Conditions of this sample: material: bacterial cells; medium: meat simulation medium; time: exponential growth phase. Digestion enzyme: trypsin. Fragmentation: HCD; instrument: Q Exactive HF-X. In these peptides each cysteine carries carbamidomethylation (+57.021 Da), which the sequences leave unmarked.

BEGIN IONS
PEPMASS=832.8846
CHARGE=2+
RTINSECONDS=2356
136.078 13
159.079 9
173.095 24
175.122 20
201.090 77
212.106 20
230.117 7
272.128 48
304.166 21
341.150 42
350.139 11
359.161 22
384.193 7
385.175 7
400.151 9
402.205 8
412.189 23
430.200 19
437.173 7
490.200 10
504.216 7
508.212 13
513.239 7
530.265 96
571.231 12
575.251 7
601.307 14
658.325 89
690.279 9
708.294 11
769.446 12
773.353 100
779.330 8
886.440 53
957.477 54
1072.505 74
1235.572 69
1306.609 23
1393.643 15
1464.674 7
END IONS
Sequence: AEASAYDAIDGAPEER
Probability correct: 99%
Modified residues: none | Protein: Elongation factor Tu (tuf, A0A1D2KGU1) | Location: 42-57 | Species: Brochothrix thermosphacta | Observed mass: 1663.755 Da | Termini: one end was not made by the enzyme
Peak annotations: 136.08 = Y immonium | 159.08 = int AS | 173.10 = a2 | 175.12 = y1 | 201.09 = b2 | 212.11 = int ASA-H2O | 230.12 = int ASA | 272.13 = b3 | 304.17 = y2 | 341.15 = b4-H2O | 350.14 = int AYD | 359.16 = b4 | 402.21 = a5 | 412.19 = b5-H2O | 430.20 = b5 | 437.17 = int SAYD | 513.24 = y4-NH3 | 530.27 = y4 | 575.25 = b6-H2O | 601.31 = y5 | 658.33 = y6 | 690.28 = b7-H2O | 708.29 = b7 | 773.35 = y7 | 779.33 = b8 | 886.44 = y8 | 957.48 = y9 | 1072.51 = y10 | 1235.57 = y11 | 1306.61 = y12 | 1393.64 = y13 | 1464.67 = y14